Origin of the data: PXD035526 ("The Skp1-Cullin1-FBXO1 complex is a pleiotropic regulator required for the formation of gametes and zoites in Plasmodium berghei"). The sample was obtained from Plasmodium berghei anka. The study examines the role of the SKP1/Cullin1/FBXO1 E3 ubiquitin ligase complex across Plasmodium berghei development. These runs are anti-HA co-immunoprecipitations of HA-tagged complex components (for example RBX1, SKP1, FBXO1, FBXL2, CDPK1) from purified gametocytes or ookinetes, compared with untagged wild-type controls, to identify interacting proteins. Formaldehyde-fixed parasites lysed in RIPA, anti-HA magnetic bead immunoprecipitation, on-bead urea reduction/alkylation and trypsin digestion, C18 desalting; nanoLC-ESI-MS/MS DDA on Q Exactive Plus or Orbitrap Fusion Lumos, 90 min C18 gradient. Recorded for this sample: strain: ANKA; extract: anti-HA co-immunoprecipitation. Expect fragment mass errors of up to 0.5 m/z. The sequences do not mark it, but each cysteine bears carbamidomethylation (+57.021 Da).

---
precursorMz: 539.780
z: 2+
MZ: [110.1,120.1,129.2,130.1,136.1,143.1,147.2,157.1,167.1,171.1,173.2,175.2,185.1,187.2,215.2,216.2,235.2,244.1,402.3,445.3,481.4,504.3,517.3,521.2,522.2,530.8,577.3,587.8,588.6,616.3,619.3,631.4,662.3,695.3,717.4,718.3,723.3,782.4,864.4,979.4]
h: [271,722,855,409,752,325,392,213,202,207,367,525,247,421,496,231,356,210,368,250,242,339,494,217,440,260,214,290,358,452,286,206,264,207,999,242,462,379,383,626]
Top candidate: VN[Deamidated]FTVDQVR - confident, 99%
Modifications: deamidation on N2 | Formula: C47H75N13O16 | Backbone bonds with an ion: 7 of 8 | Precursor neutral mass: 1077.545 Da | Residues the ladder does not order: Q7-V8
Fragment assignments:
717.4,y(6)
120.1,imm. F
979.4,y(8)
175.2,y(1)
215.2,b(2)
517.3,y(4)
616.3,y(5)
187.2,a(2)
864.4,y(7)
402.3,y(3)
530.8,precursor-H2O(2+)
445.3,b(4)-H2O
481.4,y(8)-H2O(2+)
718.3,y(6)+i
157.1,y(1)-H2O